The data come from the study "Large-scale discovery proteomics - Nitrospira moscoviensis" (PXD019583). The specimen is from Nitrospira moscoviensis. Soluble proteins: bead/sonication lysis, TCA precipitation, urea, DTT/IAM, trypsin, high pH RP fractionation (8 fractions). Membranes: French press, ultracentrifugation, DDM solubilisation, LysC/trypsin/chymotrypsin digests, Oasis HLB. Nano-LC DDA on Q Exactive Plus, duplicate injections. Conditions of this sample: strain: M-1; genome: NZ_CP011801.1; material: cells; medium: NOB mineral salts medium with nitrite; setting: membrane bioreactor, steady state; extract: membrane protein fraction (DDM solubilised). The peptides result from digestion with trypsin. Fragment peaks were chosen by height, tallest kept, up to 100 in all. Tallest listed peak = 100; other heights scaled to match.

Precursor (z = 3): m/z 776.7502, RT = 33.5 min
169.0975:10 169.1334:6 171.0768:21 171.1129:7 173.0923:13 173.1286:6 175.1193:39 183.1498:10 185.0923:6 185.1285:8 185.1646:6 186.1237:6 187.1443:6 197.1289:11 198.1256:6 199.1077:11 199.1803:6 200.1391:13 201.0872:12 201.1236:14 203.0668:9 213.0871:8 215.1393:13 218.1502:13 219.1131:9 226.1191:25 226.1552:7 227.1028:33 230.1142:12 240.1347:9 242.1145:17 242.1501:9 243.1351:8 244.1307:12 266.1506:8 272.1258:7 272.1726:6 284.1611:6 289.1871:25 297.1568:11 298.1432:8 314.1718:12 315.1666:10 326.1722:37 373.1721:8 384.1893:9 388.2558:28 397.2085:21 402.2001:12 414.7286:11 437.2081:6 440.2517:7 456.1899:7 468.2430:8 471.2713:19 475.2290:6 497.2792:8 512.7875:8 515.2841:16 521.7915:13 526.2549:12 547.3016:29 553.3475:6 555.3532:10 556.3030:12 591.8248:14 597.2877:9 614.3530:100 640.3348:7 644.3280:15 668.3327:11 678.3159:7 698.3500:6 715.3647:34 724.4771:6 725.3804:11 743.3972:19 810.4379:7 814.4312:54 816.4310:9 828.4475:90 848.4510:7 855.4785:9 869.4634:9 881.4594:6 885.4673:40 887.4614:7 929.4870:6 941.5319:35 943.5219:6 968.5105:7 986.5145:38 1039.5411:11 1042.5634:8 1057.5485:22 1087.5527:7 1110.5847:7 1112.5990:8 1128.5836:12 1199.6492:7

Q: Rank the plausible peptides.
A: SDAKLEALLTSAAATAAEPEVAAK
Match confidence: 0.99

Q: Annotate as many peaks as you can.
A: y2 218.1502, y3 289.1871, y4 388.2558, y6 614.3530, y7 743.3972, y8 814.4312, y9 885.4673, y10 986.5145, y11 1057.5485, y12 1128.5836, b2 203.0668, b4 402.2001, b5 515.2841, b6 644.3280, b7 715.3647, b8 828.4475, b8 2+ 414.7286, b9 941.5319, b9 2+ 471.2713, b10 2+ 521.7915, y2-H2O 200.1391, y2-NH3 201.1236, y7-H2O 725.3804, y10-H2O 968.5105, y11-H2O 1039.5411, y12-H2O 1110.5847, b4-H2O 384.1893, b5-H2O 497.2792, b8-H2O 810.4379, b10-H2O 2+ 512.7875, b11-NH3 1112.5990, b11-H2O 2+ 556.3030, b12-H2O 2+ 591.8248, int VA 171.1129, int AT 173.0923, int AL 185.1285, int LT-CO 187.1443, int LT-H2O 197.1289, int EP-CO 199.1077, int EA 201.0872, int LT 215.1393, int AAT-H2O 226.1191, int EP 227.1028, int SAA 230.1142, int VAA 242.1501, int LE 243.1351, int AAT 244.1307, int AAE 272.1258, int LEA 314.1718, int DAK 315.1666, int PEV 326.1722, int TAAE 373.1721, int PEVA 397.2085, int PEVAA 468.2430

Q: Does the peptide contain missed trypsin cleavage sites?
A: After K4; 1 in total.

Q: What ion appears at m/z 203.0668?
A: Peak at m/z 203.0668, assigned b2: the first 2 residues (SD), charge 1+.

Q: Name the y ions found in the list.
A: y2, y3, y4, y6, y7, y8, y9, y10, y11 and y12.

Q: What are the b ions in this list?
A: b2, b4, b5, b6, b7, b8, b9 and b10.